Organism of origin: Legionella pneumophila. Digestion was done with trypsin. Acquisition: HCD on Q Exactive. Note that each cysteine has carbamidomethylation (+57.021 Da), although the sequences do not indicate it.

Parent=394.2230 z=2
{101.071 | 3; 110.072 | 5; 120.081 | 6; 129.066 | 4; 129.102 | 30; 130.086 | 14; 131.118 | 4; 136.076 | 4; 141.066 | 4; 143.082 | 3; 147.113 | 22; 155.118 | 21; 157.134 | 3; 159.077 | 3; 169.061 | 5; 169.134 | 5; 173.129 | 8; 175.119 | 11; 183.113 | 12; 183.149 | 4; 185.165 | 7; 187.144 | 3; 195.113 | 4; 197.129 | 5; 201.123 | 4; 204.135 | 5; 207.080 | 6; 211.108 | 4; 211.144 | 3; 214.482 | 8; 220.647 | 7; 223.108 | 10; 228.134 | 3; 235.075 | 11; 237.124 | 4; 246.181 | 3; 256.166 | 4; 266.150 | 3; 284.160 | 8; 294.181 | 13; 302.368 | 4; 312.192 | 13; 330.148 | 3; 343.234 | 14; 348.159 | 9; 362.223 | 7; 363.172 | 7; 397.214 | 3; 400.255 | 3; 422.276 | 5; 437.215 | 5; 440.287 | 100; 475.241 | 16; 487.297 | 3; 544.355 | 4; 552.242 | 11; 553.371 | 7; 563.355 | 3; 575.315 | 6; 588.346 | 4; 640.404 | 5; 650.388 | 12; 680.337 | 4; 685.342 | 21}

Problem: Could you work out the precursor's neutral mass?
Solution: 786.431 Da, i.e. (m/z − 1.00728) × 2.

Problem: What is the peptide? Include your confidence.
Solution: M[+15.9949]SIPPVK (prob. 0.99)

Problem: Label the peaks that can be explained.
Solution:
129.102: y1-H2O
130.086: y1-NH3
147.113: y1
207.080: a2
220.647: y4^2+
235.075: b2
246.181: y2
284.160: b3-CH4SO
294.181: internal PPV
312.192: y6-NH3^2+
330.148: b3-H2O
343.234: y3
348.159: b3
362.223: precursor-CH4SO^2+
422.276: y4-H2O
440.287: y4
553.371: y5
640.404: y6

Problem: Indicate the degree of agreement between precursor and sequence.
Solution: Theoretical m/z 394.2228; mass error +0.6 ppm.

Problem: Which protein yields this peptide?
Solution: Cytochrome C (C3928_15345, A0A2S6EUE1), residues 185 to 191; it is shared, with other genes numbering 6.

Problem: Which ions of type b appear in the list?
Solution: b2 and b3.